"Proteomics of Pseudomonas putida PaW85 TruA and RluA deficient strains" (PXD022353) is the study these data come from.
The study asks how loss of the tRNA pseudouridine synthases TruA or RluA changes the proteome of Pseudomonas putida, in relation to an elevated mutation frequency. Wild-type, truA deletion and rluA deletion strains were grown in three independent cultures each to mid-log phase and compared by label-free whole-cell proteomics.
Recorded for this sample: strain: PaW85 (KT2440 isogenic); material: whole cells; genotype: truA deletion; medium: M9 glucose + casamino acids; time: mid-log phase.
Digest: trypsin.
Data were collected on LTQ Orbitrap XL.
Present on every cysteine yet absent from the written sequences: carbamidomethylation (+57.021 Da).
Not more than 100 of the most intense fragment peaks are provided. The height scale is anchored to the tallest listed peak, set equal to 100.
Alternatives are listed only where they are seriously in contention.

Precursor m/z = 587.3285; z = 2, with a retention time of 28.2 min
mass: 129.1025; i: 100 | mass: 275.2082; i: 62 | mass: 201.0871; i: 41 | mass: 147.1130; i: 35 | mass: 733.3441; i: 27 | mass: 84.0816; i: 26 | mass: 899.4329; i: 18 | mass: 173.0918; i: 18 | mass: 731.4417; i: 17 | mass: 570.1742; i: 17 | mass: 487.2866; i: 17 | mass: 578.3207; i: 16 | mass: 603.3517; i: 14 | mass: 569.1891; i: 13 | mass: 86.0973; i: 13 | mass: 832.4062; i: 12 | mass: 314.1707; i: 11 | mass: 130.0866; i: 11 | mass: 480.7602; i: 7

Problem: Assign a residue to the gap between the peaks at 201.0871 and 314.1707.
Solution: Delta = 113.0836; match: leucine or isoleucine (L/I) (residue mass 113.0841).

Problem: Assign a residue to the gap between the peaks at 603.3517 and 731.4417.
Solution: gap=128.0900; residue=lysine (K); residue mass=128.0950

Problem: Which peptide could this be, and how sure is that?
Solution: AELEKAAADKK
Conf.: firm

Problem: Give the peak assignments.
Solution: 84.08 [immonium K-NH3], 86.10 [immonium L/I], 129.10 [y1-H2O], 130.09 [y1-NH3], 147.11 [y1], 173.09 [a2], 201.09 [b2], 275.21 [y2], 314.17 [b3], 487.29 [y9^2], 578.32 [precursor-H2O^2], 603.35 [y6], 731.44 [y7]

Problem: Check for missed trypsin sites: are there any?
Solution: The enzyme failed to cut after K5 and K10, giving a count of 2.

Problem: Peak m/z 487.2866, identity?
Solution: That peak, m/z 487.2866, is y9^2: the last 9 residues (LEKAAADKK), charge 2+.

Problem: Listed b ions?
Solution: b2 and b3.